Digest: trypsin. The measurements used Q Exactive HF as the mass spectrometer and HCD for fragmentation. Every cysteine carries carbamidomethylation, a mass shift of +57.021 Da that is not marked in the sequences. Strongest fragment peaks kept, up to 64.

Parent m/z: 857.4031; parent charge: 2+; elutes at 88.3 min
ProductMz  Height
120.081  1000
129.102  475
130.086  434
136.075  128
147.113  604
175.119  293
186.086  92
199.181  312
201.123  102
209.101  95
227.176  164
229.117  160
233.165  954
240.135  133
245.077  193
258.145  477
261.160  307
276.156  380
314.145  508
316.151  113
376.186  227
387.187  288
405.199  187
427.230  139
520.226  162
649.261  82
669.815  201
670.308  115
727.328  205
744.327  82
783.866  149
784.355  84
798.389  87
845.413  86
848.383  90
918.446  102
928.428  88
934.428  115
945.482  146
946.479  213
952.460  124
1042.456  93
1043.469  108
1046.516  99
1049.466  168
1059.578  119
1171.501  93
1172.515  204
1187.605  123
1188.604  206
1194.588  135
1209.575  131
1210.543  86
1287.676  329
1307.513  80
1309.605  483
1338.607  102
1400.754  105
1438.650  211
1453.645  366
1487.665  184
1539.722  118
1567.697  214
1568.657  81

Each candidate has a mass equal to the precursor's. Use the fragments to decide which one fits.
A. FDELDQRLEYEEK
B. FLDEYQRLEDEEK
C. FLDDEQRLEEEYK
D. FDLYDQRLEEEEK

B, which is FLDEYQRLEDEEK. b and y ions with a match: 9 for A, 21 for B, 10 for C and 11 for D.

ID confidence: high, 99%
Assigned peaks: F immonium (120.081); y1-H2O (129.102); y1-NH3 (130.086); Y immonium (136.075); y1 (147.113); internal-LD-CO (201.123); internal-LD (229.117); a2 (233.165); internal-DE (245.077); y2-H2O (258.145); b2 (261.160); y2 (276.156); b3 (376.186); y3-H2O (387.187); y3 (405.199); y4 (520.226); y5 (649.261); y10^2+ (669.815); y11^2+ (727.328); y12^2+ (783.866); b12^2+ (784.355); y7 (918.446); b7 (952.460); y8 (1046.516); b9 (1194.588); y9 (1209.575); b10 (1309.605); y10 (1338.607); b11 (1438.650); y11 (1453.645); b12 (1567.697)